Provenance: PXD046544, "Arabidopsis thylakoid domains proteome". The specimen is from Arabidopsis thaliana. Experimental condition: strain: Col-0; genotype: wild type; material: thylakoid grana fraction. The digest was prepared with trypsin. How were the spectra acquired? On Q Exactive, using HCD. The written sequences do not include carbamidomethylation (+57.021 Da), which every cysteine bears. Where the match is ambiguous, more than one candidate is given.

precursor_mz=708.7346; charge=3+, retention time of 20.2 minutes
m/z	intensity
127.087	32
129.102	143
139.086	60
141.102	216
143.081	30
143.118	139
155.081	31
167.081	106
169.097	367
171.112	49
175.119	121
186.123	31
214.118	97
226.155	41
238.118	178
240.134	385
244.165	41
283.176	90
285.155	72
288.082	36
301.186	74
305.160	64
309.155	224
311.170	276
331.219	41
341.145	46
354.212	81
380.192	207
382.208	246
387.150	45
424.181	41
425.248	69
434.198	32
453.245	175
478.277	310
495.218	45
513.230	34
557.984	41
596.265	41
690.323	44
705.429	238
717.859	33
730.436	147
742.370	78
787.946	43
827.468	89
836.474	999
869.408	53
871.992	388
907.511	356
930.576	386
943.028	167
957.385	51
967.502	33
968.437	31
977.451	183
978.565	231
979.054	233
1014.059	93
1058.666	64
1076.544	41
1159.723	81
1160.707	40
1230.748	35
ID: PAAAAAPDGATATKPKPPPIGPK [99%]
Formula: C96H158N26O28 | Precursor mass error: +3.8 ppm | Explained intensity: 69% | Bonds covered: 15 of 22 | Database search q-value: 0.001 | Order taken from the database: G9-T11, P15-K16, P17-I20, P22-K23
Annotation: 127.09 is int(GP-CO) | 129.10 is y1-H2O+ | 141.10 is a2+ | 143.08 is int(AA) | 143.12 is int(IG-CO) | 155.08 is int(GP) | 169.10 is b2+ | 171.11 is int(IG) | 214.12 is int(AAA) | 226.16 is y2-H2O+ | 240.13 is b3+ | 244.17 is y2+ | 283.18 is y3-H2O+ | 285.16 is int(AAAA) | 301.19 is y3+ | 311.17 is b4+ | 341.15 is int(APDG) | 354.21 is a5+ | 382.21 is b5+ | 425.25 is a6+ | 453.25 is b6+ | 513.23 is int(PDGATA) | 705.43 is y7+ | 730.44 is y15++ | 787.95 is y16++ | 827.47 is y17-H2O++ | 836.47 is y17++ | 871.99 is y18++ | 907.51 is y19++ | 930.58 is y9+ | 943.03 is y20++ | 1014.06 is y22++ | 1058.67 is y10+ | 1159.72 is y11+ | 1230.75 is y12+